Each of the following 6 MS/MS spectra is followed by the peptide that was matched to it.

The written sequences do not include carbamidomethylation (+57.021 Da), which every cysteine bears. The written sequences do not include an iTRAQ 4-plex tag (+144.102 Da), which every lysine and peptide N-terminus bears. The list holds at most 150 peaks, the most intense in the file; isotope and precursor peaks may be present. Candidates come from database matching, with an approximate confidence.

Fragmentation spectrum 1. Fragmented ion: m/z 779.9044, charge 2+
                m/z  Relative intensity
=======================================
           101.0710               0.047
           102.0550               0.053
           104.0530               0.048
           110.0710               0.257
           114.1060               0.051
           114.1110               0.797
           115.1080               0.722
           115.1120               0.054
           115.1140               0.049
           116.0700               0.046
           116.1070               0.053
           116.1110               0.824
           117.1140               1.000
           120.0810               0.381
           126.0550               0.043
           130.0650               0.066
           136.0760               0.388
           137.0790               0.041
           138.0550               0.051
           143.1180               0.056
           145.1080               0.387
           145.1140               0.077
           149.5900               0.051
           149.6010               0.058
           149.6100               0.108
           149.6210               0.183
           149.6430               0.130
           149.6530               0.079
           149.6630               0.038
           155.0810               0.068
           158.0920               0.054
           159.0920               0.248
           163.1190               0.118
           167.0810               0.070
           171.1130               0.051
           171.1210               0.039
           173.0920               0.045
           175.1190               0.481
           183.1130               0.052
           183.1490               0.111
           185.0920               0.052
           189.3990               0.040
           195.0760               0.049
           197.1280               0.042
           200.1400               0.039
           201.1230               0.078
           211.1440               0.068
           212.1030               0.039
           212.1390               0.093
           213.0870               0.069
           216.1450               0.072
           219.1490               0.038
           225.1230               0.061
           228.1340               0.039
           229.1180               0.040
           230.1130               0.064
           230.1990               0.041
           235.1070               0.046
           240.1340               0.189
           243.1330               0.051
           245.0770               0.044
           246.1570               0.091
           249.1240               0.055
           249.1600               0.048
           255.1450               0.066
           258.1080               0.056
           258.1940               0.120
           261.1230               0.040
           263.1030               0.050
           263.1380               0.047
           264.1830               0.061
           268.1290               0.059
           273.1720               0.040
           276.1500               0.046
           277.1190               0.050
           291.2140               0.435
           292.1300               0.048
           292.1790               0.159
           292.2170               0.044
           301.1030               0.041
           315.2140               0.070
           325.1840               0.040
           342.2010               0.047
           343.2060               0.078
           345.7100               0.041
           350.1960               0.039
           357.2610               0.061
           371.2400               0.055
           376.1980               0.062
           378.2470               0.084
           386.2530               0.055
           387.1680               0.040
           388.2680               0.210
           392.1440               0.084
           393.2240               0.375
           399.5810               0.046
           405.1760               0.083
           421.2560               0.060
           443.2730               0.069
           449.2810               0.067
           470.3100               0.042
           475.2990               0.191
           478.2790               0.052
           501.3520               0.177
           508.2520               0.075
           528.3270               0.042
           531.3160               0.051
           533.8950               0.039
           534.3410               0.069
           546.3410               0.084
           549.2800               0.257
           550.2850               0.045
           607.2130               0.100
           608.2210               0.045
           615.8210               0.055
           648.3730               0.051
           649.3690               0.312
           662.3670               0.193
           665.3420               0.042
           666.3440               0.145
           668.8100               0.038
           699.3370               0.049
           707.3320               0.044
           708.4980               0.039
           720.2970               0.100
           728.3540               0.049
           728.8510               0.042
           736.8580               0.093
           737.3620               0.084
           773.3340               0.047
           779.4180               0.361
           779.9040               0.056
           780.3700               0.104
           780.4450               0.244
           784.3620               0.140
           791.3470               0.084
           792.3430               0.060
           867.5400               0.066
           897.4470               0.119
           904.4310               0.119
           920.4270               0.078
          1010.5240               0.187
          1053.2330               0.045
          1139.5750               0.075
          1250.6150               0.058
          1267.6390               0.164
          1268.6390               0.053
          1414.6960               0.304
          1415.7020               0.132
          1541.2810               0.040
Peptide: FQELIFEDFAR (0.99)
Molecular formula: C71[13C]3H107N16[15N]O20 | Neutral mass: 1557.794 Da
Marked peaks:
101.07: immonium Q
102.06: immonium E
114.11: tag reporter
114.11: tag reporter
115.11: tag reporter
115.11: tag reporter
115.11: tag reporter
116.11: tag reporter
116.11: tag reporter
117.11: tag reporter
120.08: immonium F
145.11: whole tag
158.09: y1-NH3
175.12: y1
246.16: y2
264.18: a1
292.18: b1
376.20: y3-NH3
392.14: internal-FED
393.22: y3
508.25: y4
549.28: b3
550.29: b3 13C
662.37: b4
779.90: prec²⁺
784.36: y6
897.45: y7
1010.52: y8
1139.58: y9
1250.62: y10-NH3
1267.64: y10
1268.64: y10 13C

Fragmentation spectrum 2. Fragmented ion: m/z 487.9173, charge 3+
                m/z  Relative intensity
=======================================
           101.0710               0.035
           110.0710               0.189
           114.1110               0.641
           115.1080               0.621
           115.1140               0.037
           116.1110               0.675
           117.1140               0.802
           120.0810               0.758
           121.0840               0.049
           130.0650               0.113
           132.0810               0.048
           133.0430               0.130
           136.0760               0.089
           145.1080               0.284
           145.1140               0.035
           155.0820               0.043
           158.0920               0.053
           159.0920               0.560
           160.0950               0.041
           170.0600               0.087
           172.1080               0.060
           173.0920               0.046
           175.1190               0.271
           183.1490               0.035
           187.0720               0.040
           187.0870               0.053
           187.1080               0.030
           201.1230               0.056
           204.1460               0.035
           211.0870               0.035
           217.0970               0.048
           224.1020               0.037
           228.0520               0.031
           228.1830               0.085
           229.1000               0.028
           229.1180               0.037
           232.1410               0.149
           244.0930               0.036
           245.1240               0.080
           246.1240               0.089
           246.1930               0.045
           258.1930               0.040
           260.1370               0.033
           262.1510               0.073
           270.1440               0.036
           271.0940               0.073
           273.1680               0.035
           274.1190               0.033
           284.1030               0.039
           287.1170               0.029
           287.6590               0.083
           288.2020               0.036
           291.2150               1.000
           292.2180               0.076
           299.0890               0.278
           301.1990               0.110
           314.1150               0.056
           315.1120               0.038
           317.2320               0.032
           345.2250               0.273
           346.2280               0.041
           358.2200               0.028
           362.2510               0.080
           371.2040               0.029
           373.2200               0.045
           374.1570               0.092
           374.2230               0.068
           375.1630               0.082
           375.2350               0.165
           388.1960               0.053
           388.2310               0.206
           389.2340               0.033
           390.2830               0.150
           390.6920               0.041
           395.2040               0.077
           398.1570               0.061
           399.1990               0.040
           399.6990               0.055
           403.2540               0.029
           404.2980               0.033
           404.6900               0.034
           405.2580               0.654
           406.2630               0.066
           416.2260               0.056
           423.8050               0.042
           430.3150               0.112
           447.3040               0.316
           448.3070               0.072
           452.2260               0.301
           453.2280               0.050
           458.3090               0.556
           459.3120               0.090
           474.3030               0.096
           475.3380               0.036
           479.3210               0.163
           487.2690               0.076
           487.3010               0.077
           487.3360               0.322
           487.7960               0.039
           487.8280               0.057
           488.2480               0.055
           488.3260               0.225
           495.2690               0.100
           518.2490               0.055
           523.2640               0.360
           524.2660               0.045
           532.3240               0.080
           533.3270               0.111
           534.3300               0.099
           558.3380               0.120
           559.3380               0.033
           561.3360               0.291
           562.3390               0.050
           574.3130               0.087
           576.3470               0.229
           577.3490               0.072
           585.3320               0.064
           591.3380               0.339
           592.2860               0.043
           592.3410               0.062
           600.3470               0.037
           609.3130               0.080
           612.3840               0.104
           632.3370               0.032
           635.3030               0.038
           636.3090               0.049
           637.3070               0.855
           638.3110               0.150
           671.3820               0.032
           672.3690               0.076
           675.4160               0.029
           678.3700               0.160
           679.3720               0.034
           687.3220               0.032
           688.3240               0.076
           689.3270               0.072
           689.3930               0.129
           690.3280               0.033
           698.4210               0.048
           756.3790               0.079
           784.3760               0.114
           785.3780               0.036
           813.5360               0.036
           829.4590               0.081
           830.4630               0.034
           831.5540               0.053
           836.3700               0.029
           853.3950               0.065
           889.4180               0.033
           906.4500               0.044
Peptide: SYGANFSWNK (0.99)
Molecular formula: C62[13C]6H96N16[15N]2O18 | Neutral mass: 1460.730 Da
Marked peaks:
114.11: tag reporter
115.11: tag reporter
115.11: tag reporter
116.11: tag reporter
117.11: tag reporter
120.08: immonium F
121.08: immonium F 13C
136.08: immonium Y
145.11: whole tag
159.09: immonium W
160.10: immonium W 13C
204.15: a1
232.14: b1
246.12: internal-SW-CO
274.12: internal-SW
287.66: y3-NH3²⁺
291.22: y1
292.22: y1 13C
388.23: y2-NH3
389.23: y2-NH3 13C
395.20: b2
405.26: y2
406.26: y2 13C
452.23: b3
453.23: b3 13C
495.27: a4
523.26: b4
524.27: b4 13C
574.31: y3-NH3
591.34: y3
592.34: y3 13C
609.31: a5
637.31: b5
638.31: b5 13C
678.37: y4
679.37: y4 13C
756.38: a6
784.38: b6
785.38: b6 13C
853.40: b7-H2O

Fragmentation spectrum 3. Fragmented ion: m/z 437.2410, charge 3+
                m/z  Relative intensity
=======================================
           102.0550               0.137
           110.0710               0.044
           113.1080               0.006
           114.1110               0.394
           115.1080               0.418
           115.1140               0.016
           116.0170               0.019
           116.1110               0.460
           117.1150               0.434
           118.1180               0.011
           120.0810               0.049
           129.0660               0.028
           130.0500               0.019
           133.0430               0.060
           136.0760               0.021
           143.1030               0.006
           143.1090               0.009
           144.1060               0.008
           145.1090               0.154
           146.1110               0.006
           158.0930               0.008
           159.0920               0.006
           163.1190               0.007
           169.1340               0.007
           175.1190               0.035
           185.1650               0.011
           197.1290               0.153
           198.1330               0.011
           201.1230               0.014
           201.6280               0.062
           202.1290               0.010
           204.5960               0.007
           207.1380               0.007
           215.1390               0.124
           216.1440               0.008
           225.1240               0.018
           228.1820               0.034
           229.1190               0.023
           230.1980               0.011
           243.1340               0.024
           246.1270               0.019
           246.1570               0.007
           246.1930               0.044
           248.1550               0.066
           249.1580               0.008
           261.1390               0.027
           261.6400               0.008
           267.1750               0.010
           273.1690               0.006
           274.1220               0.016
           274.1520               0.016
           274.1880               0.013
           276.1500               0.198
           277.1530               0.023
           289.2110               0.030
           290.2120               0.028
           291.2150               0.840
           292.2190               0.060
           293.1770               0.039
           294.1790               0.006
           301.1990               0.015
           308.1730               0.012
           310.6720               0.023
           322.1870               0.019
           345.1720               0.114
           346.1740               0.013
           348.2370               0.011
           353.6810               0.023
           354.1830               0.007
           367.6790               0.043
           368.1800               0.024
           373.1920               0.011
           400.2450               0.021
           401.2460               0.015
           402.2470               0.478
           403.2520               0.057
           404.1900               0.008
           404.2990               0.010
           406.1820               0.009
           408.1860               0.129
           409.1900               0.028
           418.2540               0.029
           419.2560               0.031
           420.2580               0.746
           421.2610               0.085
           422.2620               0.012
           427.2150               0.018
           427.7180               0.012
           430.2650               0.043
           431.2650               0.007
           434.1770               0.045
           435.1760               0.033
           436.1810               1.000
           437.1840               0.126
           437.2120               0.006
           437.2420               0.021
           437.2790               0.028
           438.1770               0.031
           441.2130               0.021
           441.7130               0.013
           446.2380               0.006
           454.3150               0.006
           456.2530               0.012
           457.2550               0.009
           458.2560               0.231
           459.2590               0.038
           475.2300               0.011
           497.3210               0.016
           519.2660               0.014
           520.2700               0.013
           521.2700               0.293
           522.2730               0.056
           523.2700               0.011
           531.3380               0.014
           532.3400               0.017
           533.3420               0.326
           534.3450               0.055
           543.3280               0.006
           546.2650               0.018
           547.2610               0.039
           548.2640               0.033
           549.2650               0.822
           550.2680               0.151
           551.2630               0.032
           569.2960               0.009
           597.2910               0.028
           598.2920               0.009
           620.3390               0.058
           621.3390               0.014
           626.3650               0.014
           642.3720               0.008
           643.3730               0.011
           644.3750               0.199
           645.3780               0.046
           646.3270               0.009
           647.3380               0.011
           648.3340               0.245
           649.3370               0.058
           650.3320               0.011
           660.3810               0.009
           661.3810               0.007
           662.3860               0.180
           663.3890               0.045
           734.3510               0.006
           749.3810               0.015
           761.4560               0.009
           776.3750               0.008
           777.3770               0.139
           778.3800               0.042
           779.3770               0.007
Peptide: MCLVEIEK (0.99)
Molecular formula: C51[13C]6H100N12[15N]2O16S2 | Neutral mass: 1308.701 Da
Marked peaks:
102.06: immonium E
114.11: tag reporter
115.11: tag reporter
115.11: tag reporter
116.11: tag reporter
117.12: tag reporter
118.12: tag reporter 13C
133.04: immonium C(cam)
145.11: whole tag
146.11: whole tag 13C
201.12: internal-VE-CO
201.63: y2-H2O²⁺
202.13: y2-H2O²⁺ 13C
215.14: internal-EI-CO
216.14: internal-EI-CO 13C
225.12: internal-EI-H2O
229.12: internal-VE
243.13: internal-EI
246.13: internal-CL-CO
248.16: a1
249.16: a1 13C
267.18: y3²⁺
274.12: internal-CL
274.19: y1-NH3
276.15: b1
277.15: b1 13C
291.22: y1
292.22: y1 13C
373.19: internal-CLV
402.25: y2-H2O
403.25: y2-H2O 13C
408.19: a2
409.19: a2 13C
420.26: y2
421.26: y2 13C
422.26: y2 13C2
437.24: prec³⁺
521.27: a3
522.27: a3 13C
533.34: y3
534.35: y3 13C
549.27: b3
550.27: b3 13C
620.34: a4
621.34: a4 13C
644.38: y4-H2O
645.38: y4-H2O 13C
648.33: b4
649.34: b4 13C
662.39: y4
663.39: y4 13C
749.38: a5
761.46: y5
777.38: b5
778.38: b5 13C
779.38: b5 13C2

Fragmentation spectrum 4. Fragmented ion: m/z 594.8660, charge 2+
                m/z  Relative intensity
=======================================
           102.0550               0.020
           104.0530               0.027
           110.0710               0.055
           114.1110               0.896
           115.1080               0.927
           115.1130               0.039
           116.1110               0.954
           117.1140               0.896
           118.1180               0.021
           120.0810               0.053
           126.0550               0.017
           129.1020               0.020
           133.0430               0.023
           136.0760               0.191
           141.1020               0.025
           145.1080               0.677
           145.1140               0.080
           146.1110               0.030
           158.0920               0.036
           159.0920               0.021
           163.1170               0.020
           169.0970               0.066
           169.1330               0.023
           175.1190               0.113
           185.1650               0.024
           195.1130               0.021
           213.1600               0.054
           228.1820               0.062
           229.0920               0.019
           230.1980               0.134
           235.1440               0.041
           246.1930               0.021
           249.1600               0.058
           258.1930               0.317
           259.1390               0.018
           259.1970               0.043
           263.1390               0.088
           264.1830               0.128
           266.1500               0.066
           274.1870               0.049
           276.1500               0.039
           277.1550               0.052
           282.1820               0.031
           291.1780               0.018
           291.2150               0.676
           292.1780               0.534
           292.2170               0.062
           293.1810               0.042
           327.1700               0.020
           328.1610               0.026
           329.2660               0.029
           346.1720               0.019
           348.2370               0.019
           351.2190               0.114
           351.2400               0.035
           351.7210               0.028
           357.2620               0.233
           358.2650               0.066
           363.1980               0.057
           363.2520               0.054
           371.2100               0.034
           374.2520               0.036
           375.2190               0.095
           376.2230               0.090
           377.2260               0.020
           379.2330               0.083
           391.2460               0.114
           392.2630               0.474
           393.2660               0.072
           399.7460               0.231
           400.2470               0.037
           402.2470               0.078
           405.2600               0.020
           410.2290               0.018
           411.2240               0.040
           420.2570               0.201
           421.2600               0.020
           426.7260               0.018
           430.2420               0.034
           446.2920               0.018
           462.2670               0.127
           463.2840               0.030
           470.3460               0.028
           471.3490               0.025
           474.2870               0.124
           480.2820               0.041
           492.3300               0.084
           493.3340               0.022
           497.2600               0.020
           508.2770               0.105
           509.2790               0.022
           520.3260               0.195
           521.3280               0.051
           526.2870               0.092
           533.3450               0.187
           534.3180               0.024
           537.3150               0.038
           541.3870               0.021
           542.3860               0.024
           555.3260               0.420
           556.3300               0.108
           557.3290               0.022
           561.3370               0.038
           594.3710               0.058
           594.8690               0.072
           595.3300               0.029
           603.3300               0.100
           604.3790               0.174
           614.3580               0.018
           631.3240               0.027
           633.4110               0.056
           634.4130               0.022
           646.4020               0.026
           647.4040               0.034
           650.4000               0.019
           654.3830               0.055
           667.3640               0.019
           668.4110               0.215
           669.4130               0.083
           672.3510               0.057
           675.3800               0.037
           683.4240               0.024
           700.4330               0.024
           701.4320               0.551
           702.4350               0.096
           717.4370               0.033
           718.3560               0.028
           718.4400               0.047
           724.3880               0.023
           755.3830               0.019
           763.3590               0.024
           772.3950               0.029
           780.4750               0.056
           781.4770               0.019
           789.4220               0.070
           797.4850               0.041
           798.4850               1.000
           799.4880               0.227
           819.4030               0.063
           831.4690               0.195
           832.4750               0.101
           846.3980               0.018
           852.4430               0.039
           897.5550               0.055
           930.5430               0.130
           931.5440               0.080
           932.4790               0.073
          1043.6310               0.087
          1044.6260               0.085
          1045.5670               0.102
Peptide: FVPPALEK (0.99)
Molecular formula: C52[13C]6H93N11[15N]2O13 | Neutral mass: 1187.717 Da
Marked peaks:
102.06: immonium E
114.11: tag reporter
115.11: tag reporter
115.11: tag reporter
116.11: tag reporter
117.11: tag reporter
118.12: tag reporter 13C
120.08: immonium F
145.11: whole tag
146.11: whole tag 13C
264.18: a1
266.15: internal-PPA
274.19: y1-NH3
282.18: internal-PAL
291.22: y1
292.18: b1
292.22: y1 13C
293.18: b1 13C
351.22: y5²⁺
351.72: y5²⁺ 13C
363.25: a2
379.23: internal-PPAL
391.25: b2
399.75: y6²⁺
400.25: y6²⁺ 13C
402.25: y2-H2O
411.22: internal-PALE
420.26: y2
421.26: y2 13C
508.28: internal-PPALE
509.28: internal-PPALE 13C
533.35: y3
594.87: prec²⁺
604.38: y4
683.42: y5-H2O
701.43: y5
702.44: y5 13C
780.48: y6-H2O
781.48: y6-H2O 13C
798.49: y6
799.49: y6 13C
897.56: y7

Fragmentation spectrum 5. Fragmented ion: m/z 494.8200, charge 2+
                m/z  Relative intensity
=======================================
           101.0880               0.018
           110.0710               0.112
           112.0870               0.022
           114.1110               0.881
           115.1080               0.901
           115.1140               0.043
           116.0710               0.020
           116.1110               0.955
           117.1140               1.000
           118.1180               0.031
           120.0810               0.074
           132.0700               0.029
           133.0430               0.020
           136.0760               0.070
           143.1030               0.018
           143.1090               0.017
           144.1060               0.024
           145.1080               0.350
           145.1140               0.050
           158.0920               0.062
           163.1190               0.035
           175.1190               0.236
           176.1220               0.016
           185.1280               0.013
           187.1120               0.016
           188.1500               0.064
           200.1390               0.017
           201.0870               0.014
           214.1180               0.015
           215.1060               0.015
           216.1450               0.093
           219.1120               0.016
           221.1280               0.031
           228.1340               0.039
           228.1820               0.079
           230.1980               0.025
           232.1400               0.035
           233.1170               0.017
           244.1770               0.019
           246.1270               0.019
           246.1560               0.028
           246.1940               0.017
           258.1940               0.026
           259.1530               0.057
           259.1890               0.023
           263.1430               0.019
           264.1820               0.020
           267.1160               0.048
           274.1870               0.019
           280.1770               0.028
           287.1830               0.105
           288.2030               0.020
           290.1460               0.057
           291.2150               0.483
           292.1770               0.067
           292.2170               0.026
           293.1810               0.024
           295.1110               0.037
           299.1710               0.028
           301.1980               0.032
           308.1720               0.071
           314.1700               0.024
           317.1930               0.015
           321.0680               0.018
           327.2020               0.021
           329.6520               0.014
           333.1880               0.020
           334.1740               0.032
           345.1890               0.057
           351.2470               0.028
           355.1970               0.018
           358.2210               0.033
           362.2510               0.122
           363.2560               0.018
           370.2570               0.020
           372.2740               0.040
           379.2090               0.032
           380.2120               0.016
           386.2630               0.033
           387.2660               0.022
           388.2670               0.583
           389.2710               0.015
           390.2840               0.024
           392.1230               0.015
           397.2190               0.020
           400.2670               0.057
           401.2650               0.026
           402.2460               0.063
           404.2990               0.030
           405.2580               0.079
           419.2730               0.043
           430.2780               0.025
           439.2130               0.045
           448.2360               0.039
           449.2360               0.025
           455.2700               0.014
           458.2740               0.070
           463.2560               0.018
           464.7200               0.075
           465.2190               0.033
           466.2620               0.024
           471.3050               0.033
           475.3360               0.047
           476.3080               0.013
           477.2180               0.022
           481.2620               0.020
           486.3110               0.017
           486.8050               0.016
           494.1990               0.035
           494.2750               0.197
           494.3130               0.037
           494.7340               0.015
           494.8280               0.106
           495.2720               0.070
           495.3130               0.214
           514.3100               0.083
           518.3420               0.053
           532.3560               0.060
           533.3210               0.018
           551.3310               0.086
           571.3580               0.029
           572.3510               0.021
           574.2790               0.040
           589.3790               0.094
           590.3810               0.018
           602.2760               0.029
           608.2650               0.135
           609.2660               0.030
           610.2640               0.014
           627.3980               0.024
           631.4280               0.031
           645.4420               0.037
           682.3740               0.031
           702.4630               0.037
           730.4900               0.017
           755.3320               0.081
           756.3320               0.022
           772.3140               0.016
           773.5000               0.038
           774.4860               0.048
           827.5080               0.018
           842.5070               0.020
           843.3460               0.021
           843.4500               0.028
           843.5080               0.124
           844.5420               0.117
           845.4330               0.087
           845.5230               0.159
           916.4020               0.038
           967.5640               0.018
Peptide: AAINLAK (0.90)
Molecular formula: C39[13C]6H81N11[15N]2O11 | Neutral mass: 987.625 Da
Marked peaks:
114.11: tag reporter
115.11: tag reporter
115.11: tag reporter
116.11: tag reporter
117.11: tag reporter
118.12: tag reporter 13C
145.11: whole tag
188.15: a1
216.15: b1
259.19: a2
274.19: y1-NH3
287.18: b2
291.22: y1
292.22: y1 13C
299.17: internal-AIN
362.25: y2
363.26: y2 13C
372.27: a3
400.27: b3
475.34: y3
486.31: prec-NH3²⁺
514.31: b4
572.35: y4-NH3
589.38: y4
590.38: y4 13C
627.40: b5
702.46: y5
773.50: y6

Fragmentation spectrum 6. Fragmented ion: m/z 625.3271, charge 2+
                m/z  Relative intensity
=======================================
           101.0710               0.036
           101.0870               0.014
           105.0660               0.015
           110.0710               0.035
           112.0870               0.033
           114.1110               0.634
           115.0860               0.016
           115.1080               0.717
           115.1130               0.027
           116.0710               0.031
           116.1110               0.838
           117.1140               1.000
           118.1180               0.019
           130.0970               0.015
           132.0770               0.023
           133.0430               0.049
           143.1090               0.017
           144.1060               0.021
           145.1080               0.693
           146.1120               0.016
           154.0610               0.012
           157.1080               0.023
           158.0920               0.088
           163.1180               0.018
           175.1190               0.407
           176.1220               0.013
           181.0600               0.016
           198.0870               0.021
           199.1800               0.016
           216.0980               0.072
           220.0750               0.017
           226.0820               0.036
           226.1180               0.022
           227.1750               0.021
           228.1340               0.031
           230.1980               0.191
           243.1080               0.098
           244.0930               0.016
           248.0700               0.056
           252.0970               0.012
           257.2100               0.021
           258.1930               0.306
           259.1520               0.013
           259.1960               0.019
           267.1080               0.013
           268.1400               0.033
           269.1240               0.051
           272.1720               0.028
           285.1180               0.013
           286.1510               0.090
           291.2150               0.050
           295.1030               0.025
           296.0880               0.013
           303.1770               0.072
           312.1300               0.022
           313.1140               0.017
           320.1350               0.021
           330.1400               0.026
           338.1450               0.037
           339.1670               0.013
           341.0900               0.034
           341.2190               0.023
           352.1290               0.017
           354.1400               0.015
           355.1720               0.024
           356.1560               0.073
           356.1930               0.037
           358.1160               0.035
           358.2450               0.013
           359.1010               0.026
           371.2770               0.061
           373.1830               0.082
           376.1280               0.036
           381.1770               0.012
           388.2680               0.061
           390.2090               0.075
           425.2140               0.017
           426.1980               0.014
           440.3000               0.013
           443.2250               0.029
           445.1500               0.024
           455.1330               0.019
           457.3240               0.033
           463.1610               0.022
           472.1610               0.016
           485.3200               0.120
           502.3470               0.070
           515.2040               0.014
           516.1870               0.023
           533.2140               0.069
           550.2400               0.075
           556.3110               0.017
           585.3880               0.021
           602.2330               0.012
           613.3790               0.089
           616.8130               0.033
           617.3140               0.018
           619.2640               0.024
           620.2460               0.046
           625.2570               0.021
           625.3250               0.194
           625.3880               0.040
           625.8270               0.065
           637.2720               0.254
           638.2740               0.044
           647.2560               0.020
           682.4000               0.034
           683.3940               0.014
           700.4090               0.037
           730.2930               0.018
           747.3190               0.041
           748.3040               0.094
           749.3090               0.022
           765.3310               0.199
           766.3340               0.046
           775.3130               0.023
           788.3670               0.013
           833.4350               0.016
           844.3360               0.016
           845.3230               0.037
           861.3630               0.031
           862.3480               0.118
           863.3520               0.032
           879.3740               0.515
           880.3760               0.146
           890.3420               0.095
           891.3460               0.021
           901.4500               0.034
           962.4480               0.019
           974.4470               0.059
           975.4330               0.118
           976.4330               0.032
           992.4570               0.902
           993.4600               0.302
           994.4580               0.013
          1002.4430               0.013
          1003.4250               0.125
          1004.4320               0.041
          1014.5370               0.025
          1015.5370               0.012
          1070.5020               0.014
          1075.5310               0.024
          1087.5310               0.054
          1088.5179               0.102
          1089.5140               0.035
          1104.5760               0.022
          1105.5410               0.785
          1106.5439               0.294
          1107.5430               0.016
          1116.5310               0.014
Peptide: ILNQSCSQR (0.99)
Molecular formula: C47[13C]3H88N17[15N]O17S | Neutral mass: 1248.640 Da
Marked peaks:
101.07: immonium Q
112.09: immonium R-NH3
114.11: tag reporter
115.11: tag reporter
115.11: tag reporter
116.11: tag reporter
117.11: tag reporter
118.12: tag reporter 13C
133.04: immonium C(cam)
145.11: whole tag
146.11: whole tag 13C
157.11: y1-H2O
158.09: y1-NH3
175.12: y1
176.12: y1 13C
198.09: internal-QS-H2O
216.10: internal-QS
220.08: internal-SC-CO
228.13: internal-LN
230.20: a1
243.11: internal-NQ
248.07: internal-SC
258.19: b1
259.20: b1 13C
267.11: y4-NH3²⁺
286.15: y2-NH3
303.18: y2
312.13: internal-NQS-H2O
330.14: internal-NQS
356.19: internal-LNQ
358.12: internal-QSC-H2O
371.28: b2
373.18: y3-NH3
376.13: internal-QSC
390.21: y3
443.23: internal-LNQS
457.32: a3
463.16: internal-QSCS
485.32: b3
533.21: y4-NH3
550.24: y4
585.39: a4
613.38: b4
616.81: prec-NH3²⁺
617.31: prec-NH3²⁺ 13C
619.26: y5-H2O
620.25: y5-NH3
625.33: prec²⁺
625.83: prec²⁺ 13C
637.27: y5
638.27: y5 13C
682.40: b5-H2O
700.41: b5
747.32: y6-H2O
748.30: y6-NH3
749.31: y6-NH3 13C
765.33: y6
766.33: y6 13C
861.36: y7-H2O
862.35: y7-NH3
863.35: y7-NH3 13C
879.37: y7
880.38: y7 13C
974.45: y8-H2O
975.43: y8-NH3
976.43: y8-NH3 13C
992.46: y8
993.46: y8 13C
994.46: y8 13C2
1075.53: b8

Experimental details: Origin (species): Mus musculus. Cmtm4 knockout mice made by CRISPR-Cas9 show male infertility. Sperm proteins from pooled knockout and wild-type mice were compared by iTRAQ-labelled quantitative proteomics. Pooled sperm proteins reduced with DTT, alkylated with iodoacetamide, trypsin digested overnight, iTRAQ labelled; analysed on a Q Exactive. Recorded for this sample: material: sperm; itraq mix: Cmtm4 knockout and wild type. Digestion protease: trypsin. Mass spectrometer used: Q Exactive.